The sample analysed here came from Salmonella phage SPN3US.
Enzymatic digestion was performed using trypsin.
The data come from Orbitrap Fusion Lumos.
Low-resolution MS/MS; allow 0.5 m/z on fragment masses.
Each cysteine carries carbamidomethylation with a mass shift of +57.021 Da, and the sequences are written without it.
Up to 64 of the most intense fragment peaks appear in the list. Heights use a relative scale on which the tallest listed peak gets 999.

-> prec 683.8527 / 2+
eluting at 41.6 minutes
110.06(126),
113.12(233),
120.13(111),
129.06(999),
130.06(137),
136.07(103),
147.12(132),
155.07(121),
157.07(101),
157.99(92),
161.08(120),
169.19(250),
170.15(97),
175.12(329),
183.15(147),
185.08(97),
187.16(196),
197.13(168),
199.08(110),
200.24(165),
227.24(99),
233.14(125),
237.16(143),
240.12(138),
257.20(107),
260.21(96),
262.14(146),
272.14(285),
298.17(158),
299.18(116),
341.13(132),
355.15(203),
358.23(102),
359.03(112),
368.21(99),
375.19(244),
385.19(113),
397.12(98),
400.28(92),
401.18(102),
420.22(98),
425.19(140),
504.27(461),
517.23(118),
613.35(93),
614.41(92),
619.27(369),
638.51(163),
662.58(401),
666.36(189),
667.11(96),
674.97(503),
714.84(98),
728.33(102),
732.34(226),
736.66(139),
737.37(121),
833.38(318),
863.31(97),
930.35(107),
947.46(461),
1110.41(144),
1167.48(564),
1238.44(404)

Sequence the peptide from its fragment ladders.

Precursor m/z = 683.8527, charge = 2+, neutral mass = 1365.691 Da.

y-ion series, C-terminus onward, starting at 19.018 (water plus a proton):
y1 175.12: +156.10 = R
y2 262.14: +87.02 = S
y3 375.19: +113.05 = L/I
y4 504.27: +129.08 = E
y5 619.27: +115.00 = D
y6 732.34: +113.07 = L/I
y7 833.38: +101.04 = T
y8 947.46: +114.08 = N
y9 1110.41: +162.95 = Y
y10 1167.48: +57.07 = G
y11 1238.44: +70.96 = A
End of the y ladder to MH+: 128.26 = K/Q

b ions, from the N-terminus, starting at a proton (1.007):
b2 200.24: +199.23 = a gap that may be A + K/Q (this step gives no order)
b3 257.20: +56.96 = G
b4 420.22: +163.02 = Y
b 863.31: +443.09 = residues not identified by this step

The matching sequence is KAGYNTIDEISR, which has a calculated mass of 1365.689 Da. These steps cannot tell L from I or K from Q.

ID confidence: secure, 99%
Matched peaks:
136.07	imm. Y
157.07	y1-H2O
175.12	y1
183.15	b2-NH3
200.24	b2
240.12	b3-NH3
257.20	b3
262.14	y2
375.19	y3
420.22	b4
504.27	y4
517.23	b5-NH3
619.27	y5
674.97	p-H2O++
732.34	y6
833.38	y7
863.31	b8
947.46	y8
1110.41	y9
1167.48	y10
1238.44	y11